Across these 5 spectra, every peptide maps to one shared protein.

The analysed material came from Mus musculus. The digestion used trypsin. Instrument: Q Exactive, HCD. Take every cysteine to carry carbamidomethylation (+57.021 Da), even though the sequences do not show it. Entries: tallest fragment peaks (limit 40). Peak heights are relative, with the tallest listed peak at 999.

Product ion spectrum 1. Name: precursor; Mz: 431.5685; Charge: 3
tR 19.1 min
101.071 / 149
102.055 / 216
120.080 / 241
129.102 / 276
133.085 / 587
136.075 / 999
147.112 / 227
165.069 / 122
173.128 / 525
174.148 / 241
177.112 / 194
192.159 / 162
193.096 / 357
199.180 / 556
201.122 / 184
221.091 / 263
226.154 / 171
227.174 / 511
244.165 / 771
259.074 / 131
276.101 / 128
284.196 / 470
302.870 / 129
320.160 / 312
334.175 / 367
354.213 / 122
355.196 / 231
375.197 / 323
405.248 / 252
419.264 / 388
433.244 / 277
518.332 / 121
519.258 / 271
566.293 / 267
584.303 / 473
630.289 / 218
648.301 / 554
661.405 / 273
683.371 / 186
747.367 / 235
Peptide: ILGYVVEM(+15.99)QPK
P(correct): 99%
Runners-up: none in contention
Fragment annotation:
101.071 / 149 Q immonium
102.055 / 216 E immonium
120.080 / 241 ?
129.102 / 276 y1-18
133.085 / 587 ?
136.075 / 999 Y immonium
147.112 / 227 y1
165.069 / 122 ?
173.128 / 525 ?
174.148 / 241 ?
177.112 / 194 ?
192.159 / 162 ?
193.096 / 357 int GY-28
199.180 / 556 a2
201.122 / 184 ?
221.091 / 263 int GY
226.154 / 171 y2-18
227.174 / 511 b2
244.165 / 771 y2
259.074 / 131 ?
276.101 / 128 int M(+15.99)Q
284.196 / 470 b3
302.870 / 129 ?
320.160 / 312 int GYV
334.175 / 367 int LGY
354.213 / 122 y3-18
355.196 / 231 y3-17
375.197 / 323 ?
405.248 / 252 ?
419.264 / 388 ?
433.244 / 277 int LGYV
518.332 / 121 ?
519.258 / 271 y4
566.293 / 267 ?
584.303 / 473 y5-64
630.289 / 218 y5-18
648.301 / 554 y5
661.405 / 273 ?
683.371 / 186 y6-64
747.367 / 235 y6

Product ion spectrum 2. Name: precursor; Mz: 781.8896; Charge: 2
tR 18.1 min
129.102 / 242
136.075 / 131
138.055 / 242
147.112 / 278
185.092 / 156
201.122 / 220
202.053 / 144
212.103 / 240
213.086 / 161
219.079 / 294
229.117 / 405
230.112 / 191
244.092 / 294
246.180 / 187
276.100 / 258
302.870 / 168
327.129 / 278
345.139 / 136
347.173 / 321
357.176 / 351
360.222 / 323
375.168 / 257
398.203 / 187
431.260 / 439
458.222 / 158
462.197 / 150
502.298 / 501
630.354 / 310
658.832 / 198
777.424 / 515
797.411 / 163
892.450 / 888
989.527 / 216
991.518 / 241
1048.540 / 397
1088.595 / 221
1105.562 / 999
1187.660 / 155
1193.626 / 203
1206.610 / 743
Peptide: LDQTGGVDFQAANVK
P(correct): 99%
Runners-up: none in contention
Fragment annotation:
129.102 / 242 y1-18
136.075 / 131 ?
138.055 / 242 ?
147.112 / 278 y1
185.092 / 156 ?
201.122 / 220 a2
202.053 / 144 ?
212.103 / 240 int QT-18
213.086 / 161 ?
219.079 / 294 ?
229.117 / 405 b2
230.112 / 191 int QT
244.092 / 294 int DQ
246.180 / 187 y2
276.100 / 258 ?
302.870 / 168 ?
327.129 / 278 int DQT-18
345.139 / 136 int DQT
347.173 / 321 int FQA
357.176 / 351 b3
360.222 / 323 y3
375.168 / 257 ?
398.203 / 187 ?
431.260 / 439 y4
458.222 / 158 b4
462.197 / 150 int DFQA
502.298 / 501 y5
630.354 / 310 y6
658.832 / 198 y13-18^2+
777.424 / 515 y7
797.411 / 163 ?
892.450 / 888 y8
989.527 / 216 ?
991.518 / 241 y9
1048.540 / 397 y10
1088.595 / 221 ?
1105.562 / 999 y11
1187.660 / 155 ?
1193.626 / 203 ?
1206.610 / 743 y12
Probably mixed in: AM(+15.99)GVVVATGVNTEIGK/2 at m/z 781.42, with 219.08 (b2) | 276.10 (b3) | 375.17 (b4) | 989.53 (y10) | 1088.60 (y11) | 1187.66 (y12)

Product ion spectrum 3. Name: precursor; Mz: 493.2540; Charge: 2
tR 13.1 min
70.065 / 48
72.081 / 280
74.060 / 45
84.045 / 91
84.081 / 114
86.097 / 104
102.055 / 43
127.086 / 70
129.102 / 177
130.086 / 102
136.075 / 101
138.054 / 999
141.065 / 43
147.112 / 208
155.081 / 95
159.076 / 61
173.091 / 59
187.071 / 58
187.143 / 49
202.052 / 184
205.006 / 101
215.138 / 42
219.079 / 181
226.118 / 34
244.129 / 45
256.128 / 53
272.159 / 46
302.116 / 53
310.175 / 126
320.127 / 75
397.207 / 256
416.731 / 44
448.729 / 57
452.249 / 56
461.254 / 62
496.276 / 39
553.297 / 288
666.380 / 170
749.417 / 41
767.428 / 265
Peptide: AM(+15.99)TLGVSYK
P(correct): 99%
Runners-up: none in contention
Fragment annotation:
70.065 / 48 ?
72.081 / 280 V immonium
74.060 / 45 T immonium
84.045 / 91 ?
84.081 / 114 K-17 immonium
86.097 / 104 L/I immonium
102.055 / 43 ?
127.086 / 70 ?
129.102 / 177 y1-18
130.086 / 102 y1-17
136.075 / 101 Y immonium
138.054 / 999 ?
141.065 / 43 ?
147.112 / 208 y1
155.081 / 95 b2-64
159.076 / 61 ?
173.091 / 59 ?
187.071 / 58 ?
187.143 / 49 int TL-28
202.052 / 184 ?
205.006 / 101 ?
215.138 / 42 int TL
219.079 / 181 b2
226.118 / 34 int GVS-18
244.129 / 45 int GVS
256.128 / 53 b3-64
272.159 / 46 int TLG
302.116 / 53 b3-18
310.175 / 126 y2
320.127 / 75 b3
397.207 / 256 y3
416.731 / 44 ?
448.729 / 57 y8-18^2+
452.249 / 56 ?
461.254 / 62 precursor-64^2+
496.276 / 39 y4
553.297 / 288 y5
666.380 / 170 y6
749.417 / 41 y7-18
767.428 / 265 y7

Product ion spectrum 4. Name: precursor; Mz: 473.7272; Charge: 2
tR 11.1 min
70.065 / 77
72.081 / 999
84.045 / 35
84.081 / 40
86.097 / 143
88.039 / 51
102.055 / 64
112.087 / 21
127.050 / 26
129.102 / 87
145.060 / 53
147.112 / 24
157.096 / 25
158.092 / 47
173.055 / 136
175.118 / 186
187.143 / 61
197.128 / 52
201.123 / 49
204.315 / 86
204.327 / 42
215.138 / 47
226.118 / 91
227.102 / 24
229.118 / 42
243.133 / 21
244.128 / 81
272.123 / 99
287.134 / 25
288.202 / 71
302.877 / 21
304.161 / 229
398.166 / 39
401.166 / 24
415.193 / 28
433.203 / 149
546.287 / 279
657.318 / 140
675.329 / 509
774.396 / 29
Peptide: DGVEIEER
P(correct): 99%
Runners-up: none in contention
Fragment annotation:
70.065 / 77 ?
72.081 / 999 V immonium
84.045 / 35 E-18 immonium
84.081 / 40 ?
86.097 / 143 L/I immonium
88.039 / 51 a1
102.055 / 64 E immonium
112.087 / 21 R-17 immonium
127.050 / 26 ?
129.102 / 87 int GV-28
145.060 / 53 a2
147.112 / 24 ?
157.096 / 25 int GV
158.092 / 47 y1-17
173.055 / 136 b2
175.118 / 186 y1
187.143 / 61 ?
197.128 / 52 ?
201.123 / 49 int VE-28
204.315 / 86 ?
204.327 / 42 ?
215.138 / 47 int EI-28
226.118 / 91 ?
227.102 / 24 ?
229.118 / 42 int VE
243.133 / 21 int EI
244.128 / 81 a3
272.123 / 99 b3
287.134 / 25 y2-17
288.202 / 71 ?
302.877 / 21 ?
304.161 / 229 y2
398.166 / 39 ?
401.166 / 24 b4
415.193 / 28 y3-18
433.203 / 149 y3
546.287 / 279 y4
657.318 / 140 y5-18
675.329 / 509 y5
774.396 / 29 y6

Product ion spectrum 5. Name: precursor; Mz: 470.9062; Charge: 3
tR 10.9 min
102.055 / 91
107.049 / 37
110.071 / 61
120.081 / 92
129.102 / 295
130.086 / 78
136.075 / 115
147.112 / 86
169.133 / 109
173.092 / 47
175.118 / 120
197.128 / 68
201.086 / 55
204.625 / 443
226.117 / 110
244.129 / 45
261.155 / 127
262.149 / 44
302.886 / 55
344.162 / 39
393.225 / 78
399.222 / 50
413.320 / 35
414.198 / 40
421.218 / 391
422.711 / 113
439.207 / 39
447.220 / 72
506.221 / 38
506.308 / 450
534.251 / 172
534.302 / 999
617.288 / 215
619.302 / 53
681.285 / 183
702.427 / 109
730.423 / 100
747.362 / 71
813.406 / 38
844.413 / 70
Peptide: RTYIPVM(+15.99)SGENK
P(correct): 99%
Runners-up: none in contention
Fragment annotation:
102.055 / 91 E immonium
107.049 / 37 ?
110.071 / 61 ?
120.081 / 92 ?
129.102 / 295 y1-18
130.086 / 78 y1-17
136.075 / 115 Y immonium
147.112 / 86 y1
169.133 / 109 int PV-28
173.092 / 47 ?
175.118 / 120 ?
197.128 / 68 int PV
201.086 / 55 ?
204.625 / 443 ?
226.117 / 110 ?
244.129 / 45 y2-17
261.155 / 127 y2
262.149 / 44 ?
302.886 / 55 ?
344.162 / 39 int PVM(+15.99)
393.225 / 78 a3
399.222 / 50 ?
413.320 / 35 ?
414.198 / 40 ?
421.218 / 391 b3
422.711 / 113 ?
439.207 / 39 y8^2+
447.220 / 72 y4
506.221 / 38 ?
506.308 / 450 a4
534.251 / 172 y5
534.302 / 999 b4
617.288 / 215 y6-64
619.302 / 53 ?
681.285 / 183 y6
702.427 / 109 a6
730.423 / 100 b6
747.362 / 71 ?
813.406 / 38 y8-64
844.413 / 70 ?

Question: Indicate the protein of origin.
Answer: Titin (Ttn, A2ASS6).